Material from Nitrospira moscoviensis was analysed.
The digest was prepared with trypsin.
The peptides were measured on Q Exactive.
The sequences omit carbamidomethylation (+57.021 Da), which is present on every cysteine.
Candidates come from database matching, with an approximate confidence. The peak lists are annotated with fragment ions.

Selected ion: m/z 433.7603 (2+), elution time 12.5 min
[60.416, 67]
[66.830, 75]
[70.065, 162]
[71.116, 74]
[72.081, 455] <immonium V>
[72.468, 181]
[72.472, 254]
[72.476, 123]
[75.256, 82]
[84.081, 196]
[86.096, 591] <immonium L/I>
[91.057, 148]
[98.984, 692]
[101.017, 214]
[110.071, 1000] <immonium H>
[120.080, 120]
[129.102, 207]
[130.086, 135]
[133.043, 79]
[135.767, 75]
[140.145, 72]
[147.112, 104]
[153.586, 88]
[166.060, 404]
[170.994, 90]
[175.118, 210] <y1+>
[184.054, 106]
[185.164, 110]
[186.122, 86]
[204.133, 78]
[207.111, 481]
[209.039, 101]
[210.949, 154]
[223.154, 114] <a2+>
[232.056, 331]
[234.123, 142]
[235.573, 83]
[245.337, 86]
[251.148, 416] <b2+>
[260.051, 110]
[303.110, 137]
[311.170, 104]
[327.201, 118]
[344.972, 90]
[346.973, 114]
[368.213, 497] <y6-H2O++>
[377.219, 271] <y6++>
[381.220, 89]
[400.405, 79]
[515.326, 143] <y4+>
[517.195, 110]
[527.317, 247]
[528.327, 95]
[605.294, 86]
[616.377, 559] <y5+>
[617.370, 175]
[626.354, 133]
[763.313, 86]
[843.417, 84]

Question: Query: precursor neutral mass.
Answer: Neutral mass: 865.506 Da; formula: (m/z − 1.00728) × 2.

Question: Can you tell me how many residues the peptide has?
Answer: It contains 7 residues.

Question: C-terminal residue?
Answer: R (arginine).

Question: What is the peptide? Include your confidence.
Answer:
* IHTVQIR (0.95)

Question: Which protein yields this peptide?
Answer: Uncharacterized protein (NITMOv2_2498, A0A0K2GD89), residues 68 to 74.

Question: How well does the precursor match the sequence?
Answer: m/z (calc) = 433.7640; error = -8.5 ppm.